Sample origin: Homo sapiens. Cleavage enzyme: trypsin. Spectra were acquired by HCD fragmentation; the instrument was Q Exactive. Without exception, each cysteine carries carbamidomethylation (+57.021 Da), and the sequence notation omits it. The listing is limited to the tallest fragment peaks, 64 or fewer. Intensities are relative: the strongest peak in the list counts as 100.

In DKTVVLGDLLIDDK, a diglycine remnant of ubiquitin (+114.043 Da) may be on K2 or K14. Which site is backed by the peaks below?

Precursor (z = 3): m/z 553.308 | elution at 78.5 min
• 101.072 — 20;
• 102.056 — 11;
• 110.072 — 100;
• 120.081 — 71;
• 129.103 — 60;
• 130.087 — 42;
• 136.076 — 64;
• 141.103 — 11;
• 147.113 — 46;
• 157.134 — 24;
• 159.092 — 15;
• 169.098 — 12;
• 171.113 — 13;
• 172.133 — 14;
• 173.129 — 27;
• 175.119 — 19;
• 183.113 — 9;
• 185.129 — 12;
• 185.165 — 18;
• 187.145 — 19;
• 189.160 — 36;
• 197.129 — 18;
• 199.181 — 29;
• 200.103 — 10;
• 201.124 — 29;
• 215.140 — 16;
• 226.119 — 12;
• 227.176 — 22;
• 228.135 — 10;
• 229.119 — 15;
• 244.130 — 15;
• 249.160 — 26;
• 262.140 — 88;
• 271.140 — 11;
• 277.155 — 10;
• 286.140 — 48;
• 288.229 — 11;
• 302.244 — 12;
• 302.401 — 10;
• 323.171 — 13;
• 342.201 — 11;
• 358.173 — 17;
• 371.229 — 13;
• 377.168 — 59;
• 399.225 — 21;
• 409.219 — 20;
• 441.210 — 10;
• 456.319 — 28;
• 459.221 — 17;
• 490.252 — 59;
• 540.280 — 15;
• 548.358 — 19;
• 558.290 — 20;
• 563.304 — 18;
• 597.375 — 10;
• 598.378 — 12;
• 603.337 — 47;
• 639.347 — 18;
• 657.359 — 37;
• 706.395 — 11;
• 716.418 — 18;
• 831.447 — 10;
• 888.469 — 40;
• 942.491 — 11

K2 bears the modification, and the peptide is DK(gg)TVVLGDLLIDDK. On the basis of y2 at 262.140, y3 at 377.168 and y4 at 490.252, the site that fits is K2, not K14.

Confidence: very high
Fragment matches:
* 129.103 = y1-H2O
* 130.087 = y1-NH3
* 147.113 = y1
* 244.130 = y2-H2O
* 262.140 = y2
* 286.140 = internal-LGD
* 342.201 = internal-DLL
* 358.173 = b2
* 377.168 = y3
* 399.225 = internal-LGDL
* 441.210 = b3-H2O
* 459.221 = b3
* 490.252 = y4
* 540.280 = b4-H2O
* 558.290 = b4
* 603.337 = y5
* 639.347 = b5-H2O
* 657.359 = b5
* 716.418 = y6
* 831.447 = y7
* 888.469 = y8
* 942.491 = b8